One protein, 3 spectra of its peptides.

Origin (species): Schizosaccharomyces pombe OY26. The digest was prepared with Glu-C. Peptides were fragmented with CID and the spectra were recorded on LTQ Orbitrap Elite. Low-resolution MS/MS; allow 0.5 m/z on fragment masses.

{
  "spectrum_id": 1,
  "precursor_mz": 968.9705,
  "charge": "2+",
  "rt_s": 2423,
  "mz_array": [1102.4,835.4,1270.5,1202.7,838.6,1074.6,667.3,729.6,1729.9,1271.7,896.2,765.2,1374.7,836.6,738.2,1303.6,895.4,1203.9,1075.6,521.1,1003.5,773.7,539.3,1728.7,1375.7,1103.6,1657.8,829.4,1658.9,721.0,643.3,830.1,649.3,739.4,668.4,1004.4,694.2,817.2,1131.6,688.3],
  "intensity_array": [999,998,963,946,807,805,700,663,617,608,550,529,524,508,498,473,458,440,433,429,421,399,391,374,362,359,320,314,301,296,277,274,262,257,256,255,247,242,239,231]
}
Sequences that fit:
#1 HAAGTTKPAPAAGATATAENE (confidence 99%)
Fragment annotation:
b6+	539.3
b15-H2O++	643.3
b7-H2O+	649.3
b7+	667.3
b7+ M+1	668.4
b16++	688.3
y18++	829.4
b9+	835.4
b19++	838.6
b20++	895.4
b11+	1003.5
b11+ M+1	1004.4
b12+	1074.6
b12+ M+1	1075.6
y12+	1102.4
y12+ M+1	1103.6
b13+	1131.6
b14+	1202.7
y14+	1270.5
y14+ M+1	1271.7
b15+	1303.6
b16+	1374.7
b16+ M+1	1375.7
y18+	1657.8
y18+ M+1	1658.9
y19+	1728.7

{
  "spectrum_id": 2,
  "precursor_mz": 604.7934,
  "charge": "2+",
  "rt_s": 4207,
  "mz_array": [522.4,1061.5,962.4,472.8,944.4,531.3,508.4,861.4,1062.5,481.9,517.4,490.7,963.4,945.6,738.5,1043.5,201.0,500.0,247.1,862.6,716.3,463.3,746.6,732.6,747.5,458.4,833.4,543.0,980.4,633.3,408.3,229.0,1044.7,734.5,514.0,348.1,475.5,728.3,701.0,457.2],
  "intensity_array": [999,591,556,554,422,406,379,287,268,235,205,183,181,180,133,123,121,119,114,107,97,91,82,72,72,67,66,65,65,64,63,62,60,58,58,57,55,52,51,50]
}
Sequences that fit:
#1 DLPHPTAETVE (confidence 99%)
Fragment annotation:
a2+	201.0
y2+	247.1
y3+	348.1
b4+	463.3
b9++ or y9-H2O++	481.9
y9++	490.7
b10++	531.3
a6+	633.3
y7-H2O+	728.3
b7+	732.6
y7+	746.6
a8+	833.4
b8+	861.4
b9-H2O+	944.4
b9-H2O+ M+1	945.6
b9+	962.4
b9+ M+1	963.4
y9+	980.4
b10-H2O+	1043.5
b10-H2O+ M+1	1044.7
b10+	1061.5
b10+ M+1	1062.5

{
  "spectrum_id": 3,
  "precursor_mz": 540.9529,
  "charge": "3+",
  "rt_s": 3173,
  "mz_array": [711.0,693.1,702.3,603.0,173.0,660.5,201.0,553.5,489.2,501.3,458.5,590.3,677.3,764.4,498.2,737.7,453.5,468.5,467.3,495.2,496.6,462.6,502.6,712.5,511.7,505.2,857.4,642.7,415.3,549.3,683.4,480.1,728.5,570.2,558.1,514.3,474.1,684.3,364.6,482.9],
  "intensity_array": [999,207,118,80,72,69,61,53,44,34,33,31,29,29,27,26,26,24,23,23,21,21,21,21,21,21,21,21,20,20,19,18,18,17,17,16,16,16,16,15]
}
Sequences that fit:
#1 TVTDVGKGVSSTVKNE (confidence 99%)
Fragment annotation:
a2+	173.0
b2+	201.0
y4+	489.2
b5-H2O+	498.2
y11++	553.5
y5+	590.3
y12++	603.0
y13++	660.5
y6+	677.3
y14-NH3++ or y14-H2O++	702.3
y14++	711.0
y7+	764.4
b9+	857.4

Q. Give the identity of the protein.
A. Meiotically up-regulated protein C8C9.04 (SPAC8C9.04, O14273).

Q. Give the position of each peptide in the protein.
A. DLPHPTAETVE (367-377), TVTDVGKGVSSTVKNE (405-420), HAAGTTKPAPAAGATATAENE (594-614).

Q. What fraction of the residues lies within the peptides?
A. 48 of 647 residues, which is 7%.